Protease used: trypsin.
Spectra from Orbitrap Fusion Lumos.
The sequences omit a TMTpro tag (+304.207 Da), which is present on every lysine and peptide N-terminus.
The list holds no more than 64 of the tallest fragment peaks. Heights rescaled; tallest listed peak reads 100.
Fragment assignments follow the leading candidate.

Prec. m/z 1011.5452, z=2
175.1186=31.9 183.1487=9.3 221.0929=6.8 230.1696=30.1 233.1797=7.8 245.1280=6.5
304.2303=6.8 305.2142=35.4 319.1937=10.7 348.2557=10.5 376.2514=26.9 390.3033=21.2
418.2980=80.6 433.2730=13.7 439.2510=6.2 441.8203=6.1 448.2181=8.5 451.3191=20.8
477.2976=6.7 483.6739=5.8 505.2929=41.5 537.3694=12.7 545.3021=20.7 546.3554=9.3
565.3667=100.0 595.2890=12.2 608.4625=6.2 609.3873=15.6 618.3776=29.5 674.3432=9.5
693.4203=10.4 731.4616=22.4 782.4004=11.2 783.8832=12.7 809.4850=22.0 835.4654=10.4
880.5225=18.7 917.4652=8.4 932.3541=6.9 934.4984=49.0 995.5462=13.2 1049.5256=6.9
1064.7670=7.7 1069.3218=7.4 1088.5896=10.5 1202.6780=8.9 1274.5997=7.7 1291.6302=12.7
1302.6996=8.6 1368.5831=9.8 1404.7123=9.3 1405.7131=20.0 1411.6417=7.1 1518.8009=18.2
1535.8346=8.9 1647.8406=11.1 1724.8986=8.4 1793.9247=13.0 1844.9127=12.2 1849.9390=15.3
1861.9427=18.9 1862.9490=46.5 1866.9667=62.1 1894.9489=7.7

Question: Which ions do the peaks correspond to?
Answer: 175.1186 y1, 545.3021 y4, 674.3432 y5, 934.4984 y7, 1049.5256 y8, 1291.6302 y10, 1404.7123 y11, 376.2514 b1, 505.2929 b2, 618.3776 b3, 731.4616 b4, 1088.5896 b7, 917.4652 y7-NH3, 1274.5997 y10-NH3, 348.2557 a1, 477.2976 a2, 305.2142 tag ion

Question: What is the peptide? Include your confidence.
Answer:
- AEIINQDLFEQLER (99%)

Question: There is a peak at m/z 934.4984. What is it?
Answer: You are looking at y7 at m/z 934.4984, which corresponds to the last 7 residues (LFEQLER), charge 1+.

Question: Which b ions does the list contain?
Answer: b1, b2, b3, b4 and b7.

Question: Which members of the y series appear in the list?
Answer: y1, y4, y5, y7, y8, y10 and y11.

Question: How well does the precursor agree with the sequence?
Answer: Theory gives m/z 1011.5450; the error is then +0.2 ppm.